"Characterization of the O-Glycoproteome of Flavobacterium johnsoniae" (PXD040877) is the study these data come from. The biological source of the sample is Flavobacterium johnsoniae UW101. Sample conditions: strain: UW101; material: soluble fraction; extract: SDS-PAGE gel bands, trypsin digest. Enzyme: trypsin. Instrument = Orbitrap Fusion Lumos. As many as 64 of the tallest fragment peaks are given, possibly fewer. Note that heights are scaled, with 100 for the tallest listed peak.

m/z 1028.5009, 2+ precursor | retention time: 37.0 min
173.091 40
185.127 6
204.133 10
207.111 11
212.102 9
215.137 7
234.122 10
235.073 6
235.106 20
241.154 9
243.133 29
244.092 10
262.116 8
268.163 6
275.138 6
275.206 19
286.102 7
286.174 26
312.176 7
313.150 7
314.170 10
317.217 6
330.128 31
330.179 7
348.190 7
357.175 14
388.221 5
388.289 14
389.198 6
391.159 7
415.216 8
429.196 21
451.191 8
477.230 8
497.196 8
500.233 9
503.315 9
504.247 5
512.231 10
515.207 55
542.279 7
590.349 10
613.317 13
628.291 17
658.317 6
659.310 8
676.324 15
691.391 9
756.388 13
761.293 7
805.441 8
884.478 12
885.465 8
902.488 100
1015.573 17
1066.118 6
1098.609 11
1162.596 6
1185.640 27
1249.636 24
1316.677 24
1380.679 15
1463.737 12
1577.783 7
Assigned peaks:
- 275.206: y2 +KK
- 388.289: y3 +I
- 503.315: y4 +D
- 590.349: y5 +S
- 691.391: y6 +T
- 805.441: y7 +N
- 902.488: y8 +P
- 1015.573: y9 +L
- 1162.596: y10 +M(ox)
- 1249.636: y11 +S
- 1380.679: y12 +M
- 173.091: b2 +TA
- 286.174: b3 +L
- 415.216: b4 +E
- 676.324: b6 +NF
- 884.478: y8-H2O
- 885.465: y8-NH3
- 1098.609: y10-CH4SO
- 1185.640: y11-CH4SO
- 1316.677: y12-CH4SO
- 1463.737: y13-CH4SO
- 1577.783: y14-CH4SO
- 268.163: b3-H2O
- 512.231: b5-NH3
- 658.317: b6-H2O
- 185.127: int(AL)
- 212.102: int(PN)
- 215.137: int(LE-CO)
- 234.122: int(NF-CO)
- 235.073: int(SM(ox))
- 243.133: int(LE)
- 244.092: int(EN)
- 262.116: int(NF)
- 313.150: int(PNT)
- 314.170: int(ALE)
- 357.175: int(LEN)
- 391.159: int(ENF)
- 515.207: int(PNTSD)
- 628.291: int(PNTSDI)
Match: TALENFMSM(ox)LPNTSDIKK (prob. 0.99)
Modified residues: oxidation on M9
Formula: C88H146N22O30S2
Calculated monoisotopic mass: 2055.0017 Da
Share of listed intensity explained: 72%
Backbone bonds with an ion: 14 of 17
Residues whose order the peaks leave open: T1-A2, N5-F6